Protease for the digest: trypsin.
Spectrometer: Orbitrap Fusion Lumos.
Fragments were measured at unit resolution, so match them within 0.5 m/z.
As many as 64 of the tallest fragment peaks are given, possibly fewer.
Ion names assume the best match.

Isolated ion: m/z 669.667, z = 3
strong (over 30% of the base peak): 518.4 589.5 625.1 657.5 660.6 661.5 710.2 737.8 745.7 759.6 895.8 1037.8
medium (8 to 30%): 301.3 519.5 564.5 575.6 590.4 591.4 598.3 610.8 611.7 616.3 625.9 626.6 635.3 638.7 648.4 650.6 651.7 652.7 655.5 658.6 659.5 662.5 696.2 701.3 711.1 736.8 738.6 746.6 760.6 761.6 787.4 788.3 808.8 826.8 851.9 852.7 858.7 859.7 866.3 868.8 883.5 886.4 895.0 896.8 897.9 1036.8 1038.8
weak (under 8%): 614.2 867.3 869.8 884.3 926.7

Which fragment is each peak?
518.4 → y4
589.5 → y5 +A
660.6 → y6 +A
759.6 → y7 +V
858.7 → y8 +V
808.8 → y15++
866.3 → y16++ +D
635.3 → b5
575.6 → b10++
625.1 → b11++ +V
710.2 → b13++ +VA
745.7 → b14++ +A
519.5 → y4 13C
590.4 → y5 13C
661.5 → y6 13C
760.6 → y7 13C

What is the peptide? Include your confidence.
FEDDKEGSLQVVAAPM[+15.9949]VR
Probability: 0.99

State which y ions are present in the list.
y4, y5, y6, y7, y8, y15 and y16.